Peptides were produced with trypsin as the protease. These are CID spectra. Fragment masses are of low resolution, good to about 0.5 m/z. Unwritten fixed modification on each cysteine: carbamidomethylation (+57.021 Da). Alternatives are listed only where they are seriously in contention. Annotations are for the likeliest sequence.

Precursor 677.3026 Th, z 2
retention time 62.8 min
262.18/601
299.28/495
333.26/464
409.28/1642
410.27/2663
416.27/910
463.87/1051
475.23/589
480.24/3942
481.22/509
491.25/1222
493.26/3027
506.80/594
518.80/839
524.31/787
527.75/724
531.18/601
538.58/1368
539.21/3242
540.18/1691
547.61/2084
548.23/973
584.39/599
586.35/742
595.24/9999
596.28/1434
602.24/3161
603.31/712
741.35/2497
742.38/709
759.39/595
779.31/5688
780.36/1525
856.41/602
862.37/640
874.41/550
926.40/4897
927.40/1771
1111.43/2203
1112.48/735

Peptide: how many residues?
The peptide has 12 residues.

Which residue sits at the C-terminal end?
Lysine, symbol K.

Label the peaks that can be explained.
y2 (262.18), y3 (409.28), b4-H2O (410.27), y8++ (463.87), y4 (480.24), y4 13C (481.22), y9-H2O++ (518.80), y9++ (527.75), y5 (595.24), y5 13C (596.28), b7-H2O (741.35), b7 (759.39), y7 (779.31), y7 13C (780.36), b8-H2O (856.41), b8 (874.41), y8 (926.40), y10 (1111.43), y10 13C (1112.48)

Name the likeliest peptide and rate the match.
  EIGQM[Oxidation]LADAM[Oxidation]DK	99%

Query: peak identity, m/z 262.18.
The ion at m/z 262.18 is y2, corresponding to the last 2 residues (DK), charge 1+.

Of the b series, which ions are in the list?
b7 and b8.

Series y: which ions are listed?
y2, y3, y4, y5, y7, y8, y9 and y10.